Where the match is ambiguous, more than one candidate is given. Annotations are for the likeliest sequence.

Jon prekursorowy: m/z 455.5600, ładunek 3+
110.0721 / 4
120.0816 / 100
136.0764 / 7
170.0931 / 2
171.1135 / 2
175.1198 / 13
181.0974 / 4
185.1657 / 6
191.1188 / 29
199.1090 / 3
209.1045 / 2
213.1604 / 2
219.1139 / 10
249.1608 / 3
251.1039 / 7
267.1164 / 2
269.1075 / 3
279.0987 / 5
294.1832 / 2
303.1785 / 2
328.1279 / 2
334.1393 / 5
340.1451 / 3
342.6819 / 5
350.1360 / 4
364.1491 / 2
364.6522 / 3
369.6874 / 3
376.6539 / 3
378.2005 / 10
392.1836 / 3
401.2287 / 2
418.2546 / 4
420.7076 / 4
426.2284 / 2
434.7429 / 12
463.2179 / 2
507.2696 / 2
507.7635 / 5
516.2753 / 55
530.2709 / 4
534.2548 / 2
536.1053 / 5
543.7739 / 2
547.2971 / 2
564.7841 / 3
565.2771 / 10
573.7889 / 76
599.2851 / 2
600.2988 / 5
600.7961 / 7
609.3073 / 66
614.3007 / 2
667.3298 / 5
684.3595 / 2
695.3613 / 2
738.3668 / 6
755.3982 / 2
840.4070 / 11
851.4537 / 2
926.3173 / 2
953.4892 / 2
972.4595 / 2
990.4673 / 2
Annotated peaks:
175.12 y1+ +R
418.25 y3+ +SR
547.30 y4+ +E
684.36 y5+ +H
342.68 y5++
755.40 y6+ +A
378.20 y6++
434.74 y7++ +L
516.28 y8++ +Y
573.79 y9++ +D
609.31 y10++ +A
219.11 b2+ +FA
334.14 b3+ +D
401.23 y3-NH3+
530.27 y4-NH3+
667.33 y5-NH3+
738.37 y6-NH3+
369.69 y6-NH3++
851.45 y7-NH3+
426.23 y7-NH3++
507.27 y8-H2O++
507.76 y8-NH3++
564.78 y9-H2O++
565.28 y9-NH3++
600.30 y10-H2O++
600.80 y10-NH3++
191.12 a2+
209.10 internal AH
251.10 internal DY-CO
279.10 internal DY
350.14 internal ADY
392.18 internal DYL
463.22 internal ADYL
110.07 imm. H
120.08 imm. F
136.08 imm. Y
Peptide: FADYLAHESRR
Assignment confidence: 0.90
PTMs: none
Elemental formula: C60H89N19O18
Protein: Coatomer subunit epsilon (COPE, O14579)

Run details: Sample from Homo sapiens. The experiment used HCD for fragmentation.